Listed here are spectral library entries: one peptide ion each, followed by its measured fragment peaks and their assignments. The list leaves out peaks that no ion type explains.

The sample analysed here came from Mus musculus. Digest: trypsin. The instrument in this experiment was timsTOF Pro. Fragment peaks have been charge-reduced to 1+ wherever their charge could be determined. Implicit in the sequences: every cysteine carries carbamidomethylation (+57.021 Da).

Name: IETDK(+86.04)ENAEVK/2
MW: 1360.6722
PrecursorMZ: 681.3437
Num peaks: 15
243.13 4 b2
375.22 1 y3
551.28 2 y9-H2O²⁺
615.80 4 y10-H2O²⁺
689.35 9 y6
784.39 1 b6-H2O
903.48 5 y7
1001.48 2 y8-NH3
1018.50 9 y8
1101.54 2 y9-H2O
1116.51 3 b9
1119.56 44 y9
1231.57 1 y10-NH3
1248.60 8 y10
1361.68 100 p
P(correct): 90%

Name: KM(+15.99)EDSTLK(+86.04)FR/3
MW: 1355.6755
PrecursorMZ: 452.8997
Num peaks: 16
322.19 14 y2
375.73 3 y5²⁺
388.15 2 b3-NH3
411.19 4 b7²⁺
446.90 7 p-H2O³⁺
518.31 11 y3-H2O
520.20 15 b4
536.32 100 y3
589.23 5 b5-H2O
607.24 31 b5
631.39 5 y4-H2O
649.40 93 y4
690.28 28 b6-H2O
708.28 61 b6
750.45 5 y5
821.38 19 b7
P(correct): 90%